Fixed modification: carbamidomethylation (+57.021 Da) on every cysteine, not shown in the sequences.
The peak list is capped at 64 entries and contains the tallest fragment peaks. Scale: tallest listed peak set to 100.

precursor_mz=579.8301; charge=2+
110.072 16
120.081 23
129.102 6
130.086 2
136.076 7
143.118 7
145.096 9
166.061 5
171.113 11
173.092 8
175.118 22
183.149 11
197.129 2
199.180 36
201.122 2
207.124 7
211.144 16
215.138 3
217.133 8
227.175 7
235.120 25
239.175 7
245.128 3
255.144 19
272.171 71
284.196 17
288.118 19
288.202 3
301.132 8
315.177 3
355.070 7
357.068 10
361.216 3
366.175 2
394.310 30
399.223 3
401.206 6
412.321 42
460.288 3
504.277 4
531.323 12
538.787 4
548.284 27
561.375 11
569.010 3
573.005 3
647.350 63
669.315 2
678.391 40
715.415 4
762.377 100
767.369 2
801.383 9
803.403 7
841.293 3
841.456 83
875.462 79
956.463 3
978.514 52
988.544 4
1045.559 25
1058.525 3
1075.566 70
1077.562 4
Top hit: LGILDVFEPR (99%)
Modified residues: none
Calculated monoisotopic mass: 1157.6445 Da
Intensity explained: 43%
Bond coverage: 8 of 9
From protein: Flocculation protein FLO11 isoform X1 (LOC726457, A0A7M7LQR5)
Species: Apis mellifera
Measured neutral mass: 1157.646 Da
Residues whose order the peaks leave open: F7-E8
Peak annotations:
m/z 175.118: y1
m/z 272.171: y2
m/z 548.284: y4
m/z 647.350: y5
m/z 762.377: y6
m/z 875.462: y7
m/z 988.544: y8
m/z 1045.559: y9
m/z 171.113: b2
m/z 284.196: b3
m/z 255.144: y2-NH3
m/z 315.177: y5-H2O++
m/z 143.118: a2
m/z 399.223: internal GILD
m/z 120.081: immonium F
Probable second peptide in the scan: ILTADFPHYFAVVSR, charge 3, m/z 579.31; its peaks: b2 227.175, y3 361.216, y4 460.288, y5 531.323, y6 678.391, y7 841.456, y8 978.514, b9 1058.525, y9 1075.566

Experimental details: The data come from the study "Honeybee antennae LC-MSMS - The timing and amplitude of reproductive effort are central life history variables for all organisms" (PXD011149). Taxonomy: Apis mellifera. Nurse bee antennae homogenized in liquid nitrogen, urea/thiourea/CHAPS lysis, trypsin digestion, high pH reversed-phase fractionation into 7 fractions; nano-LC-MS/MS on Q Exactive HF with EASY-nLC 1200; label-free quantification in PEAKS. Protein cleavage by trypsin.